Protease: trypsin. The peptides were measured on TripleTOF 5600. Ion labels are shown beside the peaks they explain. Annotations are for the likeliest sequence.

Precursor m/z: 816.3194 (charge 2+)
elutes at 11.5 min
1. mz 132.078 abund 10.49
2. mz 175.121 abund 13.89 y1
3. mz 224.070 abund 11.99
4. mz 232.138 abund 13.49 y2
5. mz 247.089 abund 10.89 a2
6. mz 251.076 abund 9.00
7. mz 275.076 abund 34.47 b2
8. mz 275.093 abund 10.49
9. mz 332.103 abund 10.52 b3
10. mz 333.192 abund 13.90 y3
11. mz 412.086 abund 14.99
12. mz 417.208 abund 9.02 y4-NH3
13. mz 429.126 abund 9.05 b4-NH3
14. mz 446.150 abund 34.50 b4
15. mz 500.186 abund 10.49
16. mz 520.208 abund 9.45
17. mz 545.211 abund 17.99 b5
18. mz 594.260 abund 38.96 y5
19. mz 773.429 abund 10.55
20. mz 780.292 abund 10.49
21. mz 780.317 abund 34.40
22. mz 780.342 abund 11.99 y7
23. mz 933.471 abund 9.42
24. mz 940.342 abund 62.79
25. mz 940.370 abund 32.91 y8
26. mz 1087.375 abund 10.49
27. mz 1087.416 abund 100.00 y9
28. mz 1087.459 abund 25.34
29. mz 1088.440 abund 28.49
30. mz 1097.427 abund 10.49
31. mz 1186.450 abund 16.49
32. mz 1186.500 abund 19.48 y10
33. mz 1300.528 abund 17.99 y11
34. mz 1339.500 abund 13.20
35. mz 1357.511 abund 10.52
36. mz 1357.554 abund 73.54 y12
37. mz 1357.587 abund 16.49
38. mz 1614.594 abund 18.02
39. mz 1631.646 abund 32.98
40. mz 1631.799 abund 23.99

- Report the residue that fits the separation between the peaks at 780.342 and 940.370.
  The difference is 160.028, which corresponds to cysteine (C) with carbamidomethylation, residue mass 160.031.

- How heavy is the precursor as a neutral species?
  1630.624 Da, from (m/z − 1.00728) × 2.

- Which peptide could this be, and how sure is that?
  NC[Carbamidomethyl]GNVFC[Carbamidomethyl]GEC[Carbamidomethyl]TTGR
Probability: 0.99